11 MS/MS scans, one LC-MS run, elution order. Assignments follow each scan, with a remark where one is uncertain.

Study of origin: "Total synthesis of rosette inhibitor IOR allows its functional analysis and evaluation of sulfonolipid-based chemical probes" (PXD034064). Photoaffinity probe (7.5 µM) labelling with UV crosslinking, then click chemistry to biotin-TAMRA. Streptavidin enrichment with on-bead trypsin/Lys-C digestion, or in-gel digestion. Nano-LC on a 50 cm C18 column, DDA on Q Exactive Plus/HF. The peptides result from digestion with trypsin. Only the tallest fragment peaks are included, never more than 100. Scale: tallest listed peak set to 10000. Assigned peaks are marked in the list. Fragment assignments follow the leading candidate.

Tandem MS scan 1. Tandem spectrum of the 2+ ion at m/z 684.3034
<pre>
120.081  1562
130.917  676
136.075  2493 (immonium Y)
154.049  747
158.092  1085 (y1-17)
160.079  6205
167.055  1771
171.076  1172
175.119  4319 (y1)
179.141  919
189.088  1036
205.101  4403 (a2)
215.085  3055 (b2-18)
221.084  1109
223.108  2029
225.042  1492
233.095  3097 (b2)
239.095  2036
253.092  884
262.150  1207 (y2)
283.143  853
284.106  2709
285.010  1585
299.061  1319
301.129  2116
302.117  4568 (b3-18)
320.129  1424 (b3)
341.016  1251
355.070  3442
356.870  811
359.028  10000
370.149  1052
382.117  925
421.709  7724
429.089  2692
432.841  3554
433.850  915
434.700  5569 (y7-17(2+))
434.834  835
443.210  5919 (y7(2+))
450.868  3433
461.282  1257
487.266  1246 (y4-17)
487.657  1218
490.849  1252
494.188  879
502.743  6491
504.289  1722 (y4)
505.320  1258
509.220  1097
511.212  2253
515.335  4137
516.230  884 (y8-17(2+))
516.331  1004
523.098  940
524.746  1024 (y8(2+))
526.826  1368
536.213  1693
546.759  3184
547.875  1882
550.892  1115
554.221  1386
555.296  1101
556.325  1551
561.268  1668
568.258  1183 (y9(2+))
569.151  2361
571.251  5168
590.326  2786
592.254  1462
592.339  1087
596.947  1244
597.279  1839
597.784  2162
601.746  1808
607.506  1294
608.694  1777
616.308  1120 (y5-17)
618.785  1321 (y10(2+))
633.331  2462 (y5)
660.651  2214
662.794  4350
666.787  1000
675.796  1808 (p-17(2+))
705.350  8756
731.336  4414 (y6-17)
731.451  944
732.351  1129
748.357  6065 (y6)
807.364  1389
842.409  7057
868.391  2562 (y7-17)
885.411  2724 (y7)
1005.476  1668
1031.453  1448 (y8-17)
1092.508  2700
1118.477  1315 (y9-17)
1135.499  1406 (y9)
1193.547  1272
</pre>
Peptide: MTSYHDEAK(+43.01)SR - high, 85%
PTMs: carbamylation on K9
Molecular formula: C55H86N18O21S
Calculated mass: 1366.5936 Da
Intensity explained: 31%
Backbone bonds with an ion: 9 of 10

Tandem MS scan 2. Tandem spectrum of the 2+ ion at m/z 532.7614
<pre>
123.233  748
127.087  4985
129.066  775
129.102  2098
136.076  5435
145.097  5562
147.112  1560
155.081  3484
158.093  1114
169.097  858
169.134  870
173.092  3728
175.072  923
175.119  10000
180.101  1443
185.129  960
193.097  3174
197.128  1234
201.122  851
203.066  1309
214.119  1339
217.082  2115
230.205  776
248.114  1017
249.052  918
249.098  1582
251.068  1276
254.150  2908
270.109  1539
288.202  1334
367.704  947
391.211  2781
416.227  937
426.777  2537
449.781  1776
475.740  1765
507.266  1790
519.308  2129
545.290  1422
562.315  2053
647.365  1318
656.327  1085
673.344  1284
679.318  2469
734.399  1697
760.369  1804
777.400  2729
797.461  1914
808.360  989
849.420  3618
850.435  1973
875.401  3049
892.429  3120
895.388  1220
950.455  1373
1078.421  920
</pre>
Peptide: not identified

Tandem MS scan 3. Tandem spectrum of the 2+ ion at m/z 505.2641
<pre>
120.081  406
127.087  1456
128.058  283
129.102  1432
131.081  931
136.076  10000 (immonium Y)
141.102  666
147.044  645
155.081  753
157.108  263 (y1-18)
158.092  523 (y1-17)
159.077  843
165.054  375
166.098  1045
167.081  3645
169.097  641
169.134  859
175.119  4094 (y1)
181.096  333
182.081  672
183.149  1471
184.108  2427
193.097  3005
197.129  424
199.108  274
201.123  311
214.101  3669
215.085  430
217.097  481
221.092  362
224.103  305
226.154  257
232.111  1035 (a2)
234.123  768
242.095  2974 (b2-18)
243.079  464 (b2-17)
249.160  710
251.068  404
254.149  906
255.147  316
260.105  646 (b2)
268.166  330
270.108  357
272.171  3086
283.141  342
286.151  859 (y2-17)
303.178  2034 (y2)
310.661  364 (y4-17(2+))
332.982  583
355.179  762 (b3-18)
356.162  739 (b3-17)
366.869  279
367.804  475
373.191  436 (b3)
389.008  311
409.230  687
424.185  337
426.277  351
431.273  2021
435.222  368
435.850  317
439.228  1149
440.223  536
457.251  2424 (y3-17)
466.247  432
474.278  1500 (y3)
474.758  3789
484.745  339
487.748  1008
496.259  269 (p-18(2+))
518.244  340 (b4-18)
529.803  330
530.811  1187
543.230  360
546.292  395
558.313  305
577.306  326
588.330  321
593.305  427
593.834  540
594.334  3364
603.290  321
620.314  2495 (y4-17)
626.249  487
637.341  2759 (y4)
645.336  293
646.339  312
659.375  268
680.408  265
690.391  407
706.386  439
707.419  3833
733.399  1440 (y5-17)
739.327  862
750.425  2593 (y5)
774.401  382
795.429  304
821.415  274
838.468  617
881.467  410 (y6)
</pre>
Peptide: QMLYK(+43.01)QR - high, 90%
PTMs: carbamylation on K5
Molecular formula: C43H72N14O12S
Calculated mass: 1008.5175 Da
Intensity explained: 38%
Backbone bonds with an ion: 6 of 6

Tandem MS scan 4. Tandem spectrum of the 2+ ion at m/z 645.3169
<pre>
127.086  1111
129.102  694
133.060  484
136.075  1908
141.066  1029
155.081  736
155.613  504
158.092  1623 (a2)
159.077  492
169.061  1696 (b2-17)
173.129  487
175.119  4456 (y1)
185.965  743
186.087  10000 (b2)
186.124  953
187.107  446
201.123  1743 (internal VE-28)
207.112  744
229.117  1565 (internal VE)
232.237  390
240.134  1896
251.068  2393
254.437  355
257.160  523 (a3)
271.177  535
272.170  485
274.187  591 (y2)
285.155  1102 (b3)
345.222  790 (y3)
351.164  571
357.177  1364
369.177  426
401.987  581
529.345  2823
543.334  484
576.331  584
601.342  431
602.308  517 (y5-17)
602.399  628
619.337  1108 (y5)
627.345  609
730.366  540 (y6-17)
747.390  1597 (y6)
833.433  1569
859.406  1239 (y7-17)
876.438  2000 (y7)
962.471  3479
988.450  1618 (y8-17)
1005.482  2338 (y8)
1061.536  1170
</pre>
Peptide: ANVEEQCK[+43.0058]AVR - very low, 35%

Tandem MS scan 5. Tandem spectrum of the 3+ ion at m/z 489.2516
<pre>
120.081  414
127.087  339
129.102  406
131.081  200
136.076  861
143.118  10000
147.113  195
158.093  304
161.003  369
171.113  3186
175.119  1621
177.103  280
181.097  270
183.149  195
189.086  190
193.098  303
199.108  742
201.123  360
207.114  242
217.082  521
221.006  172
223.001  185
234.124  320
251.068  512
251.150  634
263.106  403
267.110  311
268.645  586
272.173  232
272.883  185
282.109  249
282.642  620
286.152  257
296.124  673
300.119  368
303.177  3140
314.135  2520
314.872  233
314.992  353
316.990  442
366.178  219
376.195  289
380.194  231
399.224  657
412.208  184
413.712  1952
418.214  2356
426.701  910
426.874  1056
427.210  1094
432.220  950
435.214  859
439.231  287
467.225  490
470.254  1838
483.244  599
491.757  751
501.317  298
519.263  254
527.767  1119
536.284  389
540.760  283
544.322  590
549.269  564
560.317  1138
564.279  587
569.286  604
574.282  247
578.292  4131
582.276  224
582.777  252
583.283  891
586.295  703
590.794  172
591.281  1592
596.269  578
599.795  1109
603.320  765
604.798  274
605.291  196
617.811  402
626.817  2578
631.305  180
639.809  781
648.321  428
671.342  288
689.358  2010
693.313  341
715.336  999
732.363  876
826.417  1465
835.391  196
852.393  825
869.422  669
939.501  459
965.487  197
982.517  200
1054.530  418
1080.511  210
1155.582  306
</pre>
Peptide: no confident match

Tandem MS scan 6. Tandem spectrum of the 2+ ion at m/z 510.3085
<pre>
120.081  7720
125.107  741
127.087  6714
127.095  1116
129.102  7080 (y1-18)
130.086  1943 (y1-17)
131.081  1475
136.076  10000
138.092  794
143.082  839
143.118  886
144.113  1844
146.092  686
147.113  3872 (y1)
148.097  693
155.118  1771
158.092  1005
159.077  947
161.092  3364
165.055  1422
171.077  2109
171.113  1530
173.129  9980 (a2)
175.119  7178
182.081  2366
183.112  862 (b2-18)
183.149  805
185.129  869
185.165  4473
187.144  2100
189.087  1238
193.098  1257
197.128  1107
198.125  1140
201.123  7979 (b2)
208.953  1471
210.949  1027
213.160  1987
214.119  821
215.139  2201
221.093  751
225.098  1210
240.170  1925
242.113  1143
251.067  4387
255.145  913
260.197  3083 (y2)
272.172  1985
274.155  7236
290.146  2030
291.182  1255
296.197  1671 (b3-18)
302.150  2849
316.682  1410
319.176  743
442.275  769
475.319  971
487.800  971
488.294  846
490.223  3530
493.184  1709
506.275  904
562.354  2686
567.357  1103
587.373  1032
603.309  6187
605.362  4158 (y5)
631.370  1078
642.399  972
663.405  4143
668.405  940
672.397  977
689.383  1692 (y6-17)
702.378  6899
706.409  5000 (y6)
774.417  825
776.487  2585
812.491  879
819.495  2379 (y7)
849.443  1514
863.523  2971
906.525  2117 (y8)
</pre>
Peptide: LSLTSSK(+43.01)LK - high, 85%
PTMs: carbamylation on K7
Molecular formula: C44H82N12O15
Calculated mass: 1018.6023 Da
Intensity explained: 26%
Backbone bonds with an ion: 6 of 8

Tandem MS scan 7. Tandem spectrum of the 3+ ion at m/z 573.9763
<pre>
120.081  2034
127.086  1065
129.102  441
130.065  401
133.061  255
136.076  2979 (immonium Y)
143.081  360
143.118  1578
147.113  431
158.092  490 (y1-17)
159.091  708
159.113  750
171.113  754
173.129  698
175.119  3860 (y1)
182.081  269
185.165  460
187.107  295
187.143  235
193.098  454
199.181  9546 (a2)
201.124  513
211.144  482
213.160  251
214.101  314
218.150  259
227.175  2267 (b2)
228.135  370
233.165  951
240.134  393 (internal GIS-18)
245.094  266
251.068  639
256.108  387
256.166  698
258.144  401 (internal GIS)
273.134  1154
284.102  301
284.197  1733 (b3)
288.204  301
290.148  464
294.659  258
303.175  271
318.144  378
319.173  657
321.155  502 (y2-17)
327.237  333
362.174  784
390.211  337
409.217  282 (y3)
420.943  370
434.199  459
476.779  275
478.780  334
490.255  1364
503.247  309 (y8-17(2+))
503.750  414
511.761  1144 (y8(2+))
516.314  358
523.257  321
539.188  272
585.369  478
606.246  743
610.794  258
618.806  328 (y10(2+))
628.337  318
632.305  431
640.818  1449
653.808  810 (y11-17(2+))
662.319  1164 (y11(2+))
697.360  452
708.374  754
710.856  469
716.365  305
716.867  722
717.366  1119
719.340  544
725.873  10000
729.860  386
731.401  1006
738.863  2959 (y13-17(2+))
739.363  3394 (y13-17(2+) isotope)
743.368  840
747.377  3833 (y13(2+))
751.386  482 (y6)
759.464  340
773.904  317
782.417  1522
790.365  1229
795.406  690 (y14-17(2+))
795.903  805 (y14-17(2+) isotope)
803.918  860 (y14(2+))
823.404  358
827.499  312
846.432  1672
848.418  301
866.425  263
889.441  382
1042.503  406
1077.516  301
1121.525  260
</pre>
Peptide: IIGISVDRDGNK(+43.01)AYR - moderate, 70%

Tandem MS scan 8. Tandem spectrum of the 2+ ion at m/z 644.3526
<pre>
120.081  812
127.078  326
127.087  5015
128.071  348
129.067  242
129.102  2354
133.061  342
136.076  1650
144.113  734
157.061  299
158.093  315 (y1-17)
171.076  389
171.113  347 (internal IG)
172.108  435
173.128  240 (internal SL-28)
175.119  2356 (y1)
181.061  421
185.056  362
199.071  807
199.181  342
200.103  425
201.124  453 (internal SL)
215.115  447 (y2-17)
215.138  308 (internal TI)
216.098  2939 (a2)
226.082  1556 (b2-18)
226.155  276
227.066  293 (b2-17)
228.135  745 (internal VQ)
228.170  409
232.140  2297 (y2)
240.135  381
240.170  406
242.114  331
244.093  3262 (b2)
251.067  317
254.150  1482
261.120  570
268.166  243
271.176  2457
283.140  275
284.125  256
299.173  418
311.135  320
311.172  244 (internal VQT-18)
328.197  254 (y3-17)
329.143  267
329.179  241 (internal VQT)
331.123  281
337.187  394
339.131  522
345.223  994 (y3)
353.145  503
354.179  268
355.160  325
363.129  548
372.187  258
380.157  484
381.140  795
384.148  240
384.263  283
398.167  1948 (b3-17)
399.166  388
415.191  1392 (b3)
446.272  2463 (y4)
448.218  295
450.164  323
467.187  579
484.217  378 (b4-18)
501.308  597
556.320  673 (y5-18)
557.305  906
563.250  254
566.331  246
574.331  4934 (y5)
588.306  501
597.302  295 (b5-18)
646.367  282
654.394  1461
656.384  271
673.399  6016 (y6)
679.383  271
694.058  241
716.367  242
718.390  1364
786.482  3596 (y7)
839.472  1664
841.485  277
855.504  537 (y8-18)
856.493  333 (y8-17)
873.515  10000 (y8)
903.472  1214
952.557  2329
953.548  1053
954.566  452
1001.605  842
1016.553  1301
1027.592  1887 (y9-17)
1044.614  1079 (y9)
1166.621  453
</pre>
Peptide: NEK(+43.01)SLVQTIGR - high, 90%
PTMs: carbamylation on K3
Molecular formula: C53H94N18O19
Calculated mass: 1286.6943 Da
Intensity explained: 53%
Backbone bonds with an ion: 9 of 10

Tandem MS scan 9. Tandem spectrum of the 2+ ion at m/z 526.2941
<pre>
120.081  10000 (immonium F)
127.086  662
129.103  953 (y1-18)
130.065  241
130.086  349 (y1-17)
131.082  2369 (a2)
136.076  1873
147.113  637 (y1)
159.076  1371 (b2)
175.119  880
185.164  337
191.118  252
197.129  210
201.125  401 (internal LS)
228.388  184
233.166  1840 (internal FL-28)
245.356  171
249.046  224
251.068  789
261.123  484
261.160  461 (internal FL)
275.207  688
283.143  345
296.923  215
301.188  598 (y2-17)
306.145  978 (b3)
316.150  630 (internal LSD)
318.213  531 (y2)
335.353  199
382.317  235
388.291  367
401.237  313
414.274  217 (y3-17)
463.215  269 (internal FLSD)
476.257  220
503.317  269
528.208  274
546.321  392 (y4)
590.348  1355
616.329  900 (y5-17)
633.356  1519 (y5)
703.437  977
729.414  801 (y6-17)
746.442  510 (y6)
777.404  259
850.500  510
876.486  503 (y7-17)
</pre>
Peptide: SAFLSDIK(+43.01)K - moderate, 80%

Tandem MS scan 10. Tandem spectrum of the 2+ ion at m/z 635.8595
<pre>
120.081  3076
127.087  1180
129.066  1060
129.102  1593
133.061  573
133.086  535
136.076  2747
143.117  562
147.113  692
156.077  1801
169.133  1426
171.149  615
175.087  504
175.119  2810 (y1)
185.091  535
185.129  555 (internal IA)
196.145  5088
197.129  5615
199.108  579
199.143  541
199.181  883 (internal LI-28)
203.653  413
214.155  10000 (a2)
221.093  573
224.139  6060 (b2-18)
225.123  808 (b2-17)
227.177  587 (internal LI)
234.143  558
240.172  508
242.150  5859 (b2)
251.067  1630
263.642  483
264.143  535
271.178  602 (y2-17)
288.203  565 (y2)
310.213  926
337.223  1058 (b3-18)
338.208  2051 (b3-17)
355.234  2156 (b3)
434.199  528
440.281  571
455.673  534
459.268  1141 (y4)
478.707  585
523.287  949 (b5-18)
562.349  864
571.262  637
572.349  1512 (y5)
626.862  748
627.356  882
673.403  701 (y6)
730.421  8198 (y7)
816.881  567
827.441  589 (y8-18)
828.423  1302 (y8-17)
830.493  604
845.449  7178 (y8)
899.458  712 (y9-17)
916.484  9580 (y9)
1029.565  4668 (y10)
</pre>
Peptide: QLIAN(+0.98)GTLGNIR - very high, 99%
PTMs: deamidation on N5
Molecular formula: C54H95N17O18
Calculated mass: 1269.7041 Da
Intensity explained: 63%
Backbone bonds with an ion: 9 of 11

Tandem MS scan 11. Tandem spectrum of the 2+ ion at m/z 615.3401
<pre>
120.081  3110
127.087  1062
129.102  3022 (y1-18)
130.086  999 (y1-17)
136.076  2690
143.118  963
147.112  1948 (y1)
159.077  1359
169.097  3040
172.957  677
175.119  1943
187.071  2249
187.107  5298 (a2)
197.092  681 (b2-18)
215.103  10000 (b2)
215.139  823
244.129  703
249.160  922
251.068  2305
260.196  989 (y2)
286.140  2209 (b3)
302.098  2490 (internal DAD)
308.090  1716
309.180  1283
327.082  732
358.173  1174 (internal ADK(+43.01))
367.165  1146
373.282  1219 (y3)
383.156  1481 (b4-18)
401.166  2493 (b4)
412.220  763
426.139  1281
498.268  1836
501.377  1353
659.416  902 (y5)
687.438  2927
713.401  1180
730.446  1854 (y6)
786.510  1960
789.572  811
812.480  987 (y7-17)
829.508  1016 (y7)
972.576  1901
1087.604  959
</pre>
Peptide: VDADVADK(+43.01)LIK - moderate, 75%